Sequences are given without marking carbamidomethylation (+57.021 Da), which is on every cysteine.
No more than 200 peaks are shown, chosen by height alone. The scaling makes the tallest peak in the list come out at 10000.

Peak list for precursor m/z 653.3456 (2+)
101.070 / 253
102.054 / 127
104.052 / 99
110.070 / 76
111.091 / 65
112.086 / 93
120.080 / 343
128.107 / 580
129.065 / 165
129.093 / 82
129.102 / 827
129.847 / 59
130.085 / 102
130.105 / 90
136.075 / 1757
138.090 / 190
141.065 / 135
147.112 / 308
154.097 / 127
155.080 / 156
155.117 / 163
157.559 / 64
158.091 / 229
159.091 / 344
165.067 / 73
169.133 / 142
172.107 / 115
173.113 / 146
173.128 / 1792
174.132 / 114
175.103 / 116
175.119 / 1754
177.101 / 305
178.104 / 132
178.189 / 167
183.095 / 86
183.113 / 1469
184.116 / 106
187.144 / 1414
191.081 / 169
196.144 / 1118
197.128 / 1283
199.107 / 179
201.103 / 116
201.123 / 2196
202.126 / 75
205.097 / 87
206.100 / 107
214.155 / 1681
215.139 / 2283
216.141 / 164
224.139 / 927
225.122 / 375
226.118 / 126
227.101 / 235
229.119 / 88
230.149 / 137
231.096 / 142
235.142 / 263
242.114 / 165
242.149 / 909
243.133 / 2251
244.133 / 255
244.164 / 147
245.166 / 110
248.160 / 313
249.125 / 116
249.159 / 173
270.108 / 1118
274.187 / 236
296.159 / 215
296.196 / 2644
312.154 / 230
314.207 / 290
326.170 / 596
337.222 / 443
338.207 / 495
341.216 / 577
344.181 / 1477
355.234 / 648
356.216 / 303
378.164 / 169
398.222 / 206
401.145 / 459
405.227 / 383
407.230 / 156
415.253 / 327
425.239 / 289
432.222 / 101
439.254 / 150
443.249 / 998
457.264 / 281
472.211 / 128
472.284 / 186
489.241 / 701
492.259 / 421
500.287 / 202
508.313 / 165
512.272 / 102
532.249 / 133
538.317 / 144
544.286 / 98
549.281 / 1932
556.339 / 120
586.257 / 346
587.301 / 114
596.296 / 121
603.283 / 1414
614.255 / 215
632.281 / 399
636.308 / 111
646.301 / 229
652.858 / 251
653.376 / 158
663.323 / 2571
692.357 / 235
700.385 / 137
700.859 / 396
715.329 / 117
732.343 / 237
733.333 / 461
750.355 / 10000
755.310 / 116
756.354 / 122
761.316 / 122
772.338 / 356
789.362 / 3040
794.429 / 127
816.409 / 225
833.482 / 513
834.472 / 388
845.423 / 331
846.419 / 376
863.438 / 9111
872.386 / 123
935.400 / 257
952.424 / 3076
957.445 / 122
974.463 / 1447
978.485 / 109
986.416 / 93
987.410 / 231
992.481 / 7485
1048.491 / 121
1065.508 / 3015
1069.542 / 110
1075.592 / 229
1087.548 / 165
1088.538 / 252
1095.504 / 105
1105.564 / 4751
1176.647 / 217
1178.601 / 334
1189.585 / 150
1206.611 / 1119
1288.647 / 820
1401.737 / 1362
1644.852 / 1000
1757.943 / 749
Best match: VTLELSNGSMVR (0.99)
Theoretical neutral mass: 1304.6758 Da
Explained intensity: 61%
Backbone bonds with an ion: 11 of 11
Neutral mass: 1304.677 Da
Residues whose order the peaks leave open: none
Interpreted peaks:
750.355 y7
863.438 y8
992.481 y9
1105.564 y10
296.196 b3-H2O
663.323 y6
215.139 int TL
243.133 int LE
201.123 b2
549.281 y5
173.128 a2
175.119 y1
344.181 int TLE
183.113 b2-H2O
974.463 y9-H2O
187.144 int TL-CO
197.128 int TL-H2O
1206.611 y11
443.249 b4
326.170 int TLE-H2O
338.207 int LEL-H2O
733.333 y7-NH3
492.259 y4
405.227 y3
846.419 y8-NH3
225.122 int LE-H2O
845.423 y8-H2O
415.253 a4
356.216 int LEL
314.207 b3
425.239 b4-H2O
457.264 int TLEL
1088.538 y10-NH3
732.343 y7-H2O
274.187 y2
158.091 y1-NH3
646.301 y6-NH3
1087.548 y10-H2O
216.141 int TL+i
1189.585 y11-NH3
538.317 b5-H2O
532.249 y5-NH3
102.054 imm. E
174.132 a2+i
184.116 b2-H2O+i
432.222 y8(2+)
104.052 imm. M
544.286 y10-H2O(2+)
112.086 imm. R-NH3
202.126 b2+i

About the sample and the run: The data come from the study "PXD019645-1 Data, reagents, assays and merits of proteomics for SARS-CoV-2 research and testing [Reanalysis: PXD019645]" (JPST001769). Digestion of the proteins employed trypsin. Instrument: Orbitrap Fusion Lumos.